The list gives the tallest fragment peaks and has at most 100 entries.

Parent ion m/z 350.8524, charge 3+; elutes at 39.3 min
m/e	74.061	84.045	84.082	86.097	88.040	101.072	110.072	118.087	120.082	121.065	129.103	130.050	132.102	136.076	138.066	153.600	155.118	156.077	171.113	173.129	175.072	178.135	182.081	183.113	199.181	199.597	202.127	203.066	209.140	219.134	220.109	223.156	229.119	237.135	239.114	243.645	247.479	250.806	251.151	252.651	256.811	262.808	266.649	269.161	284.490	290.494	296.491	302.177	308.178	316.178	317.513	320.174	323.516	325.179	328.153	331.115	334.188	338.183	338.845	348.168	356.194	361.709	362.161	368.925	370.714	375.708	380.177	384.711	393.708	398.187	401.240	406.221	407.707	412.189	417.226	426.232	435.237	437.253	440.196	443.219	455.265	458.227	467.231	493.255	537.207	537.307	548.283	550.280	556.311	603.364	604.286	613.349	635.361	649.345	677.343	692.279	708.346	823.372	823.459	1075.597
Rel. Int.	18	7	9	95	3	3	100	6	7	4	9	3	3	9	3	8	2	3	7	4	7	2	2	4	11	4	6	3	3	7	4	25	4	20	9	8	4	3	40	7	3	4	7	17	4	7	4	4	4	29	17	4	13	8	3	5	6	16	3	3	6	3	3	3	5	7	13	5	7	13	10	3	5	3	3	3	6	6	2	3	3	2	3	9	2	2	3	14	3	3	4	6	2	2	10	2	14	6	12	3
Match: HIM[Oxidation]PTVHTV (almost certain, 99%)
Molecular formula: C46H75N13O13S; Calculated mass: 1049.5328 Da; Error: +2.4 ppm; Backbone bonds with an ion: 7 of 8; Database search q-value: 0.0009; Protein: Activity-dependent neuroprotector homeobox protein 2 (ADNP2, Q6IQ32); Residues: 899-907; Taxon: Homo sapiens; Residues whose order the peaks leave open: H1-I2
Ions assigned:
118.087	y1
219.134	y2
356.194	y3
455.265	y4
556.311	y5
251.151	b2
398.187	b3
199.597	b3(2+)
467.231	b8(2+)
338.183	y3-H2O
437.253	y4-H2O
334.188	b3-CH4SO
380.177	b3-H2O
677.343	b6-H2O
407.707	b7-H2O(2+)
458.227	b8-H2O(2+)
223.156	a2
209.140	int. VH-CO
237.135	int. VH
239.114	int. HT
435.237	int. PTVH
74.061	imm. T
86.097	imm. L/I
110.072	imm. H

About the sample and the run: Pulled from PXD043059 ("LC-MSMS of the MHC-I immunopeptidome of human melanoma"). Species of origin: Homo sapiens. Experimental condition: extract: MHC class I immunoprecipitated peptides. The samples were not digested with a protease. Measured on orbitrap.